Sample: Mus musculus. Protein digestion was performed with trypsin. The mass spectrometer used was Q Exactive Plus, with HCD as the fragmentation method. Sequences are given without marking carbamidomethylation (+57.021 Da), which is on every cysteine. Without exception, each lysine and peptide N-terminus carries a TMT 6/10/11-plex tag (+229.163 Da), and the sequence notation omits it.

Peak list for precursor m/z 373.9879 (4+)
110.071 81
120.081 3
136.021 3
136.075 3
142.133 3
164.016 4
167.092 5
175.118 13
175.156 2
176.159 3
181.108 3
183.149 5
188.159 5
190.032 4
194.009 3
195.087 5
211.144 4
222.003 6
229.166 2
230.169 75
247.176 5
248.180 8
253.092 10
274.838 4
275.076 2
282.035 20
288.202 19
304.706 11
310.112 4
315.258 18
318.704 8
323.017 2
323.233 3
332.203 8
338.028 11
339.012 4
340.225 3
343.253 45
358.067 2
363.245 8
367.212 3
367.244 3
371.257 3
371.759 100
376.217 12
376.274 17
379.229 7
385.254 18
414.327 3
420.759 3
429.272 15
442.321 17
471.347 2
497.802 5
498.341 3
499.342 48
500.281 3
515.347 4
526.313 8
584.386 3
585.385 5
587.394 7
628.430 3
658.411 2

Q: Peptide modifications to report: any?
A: Nope.

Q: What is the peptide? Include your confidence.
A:
  LVGHDPLRK 0.99

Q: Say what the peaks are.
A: 376.274 y1+, 323.233 y3++, 371.759 y4++, 429.272 y5++, 497.802 y6++, 332.203 y6+++, 526.313 y7++, 343.253 b1+, 442.321 b2+, 499.342 b3+, 318.704 b4++, 376.217 b5++, 515.347 y2-NH3+, 628.430 y3-NH3+, 363.245 y4-NH3++, 420.759 y5-NH3++, 367.212 b5-H2O++, 315.258 a1+, 414.327 a2+, 471.347 a3+, 167.092 internal GH-CO, 183.149 internal PL-CO, 195.087 internal GH, 211.144 internal PL, 253.092 internal HD, 310.112 internal GHD, 367.244 internal PLR, 110.071 imm. H, 230.169 cleaved tag

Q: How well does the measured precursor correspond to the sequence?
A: By calculation the m/z is 373.9896, which means an error of -4.4 ppm.

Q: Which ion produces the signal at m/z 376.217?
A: The peak at m/z 376.217 belongs to b5++, i.e. the first 5 residues (LVGHD), charge 2+.

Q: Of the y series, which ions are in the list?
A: y1, y3, y4, y5, y6 and y7.

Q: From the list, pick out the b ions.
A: b1, b2, b3, b4 and b5.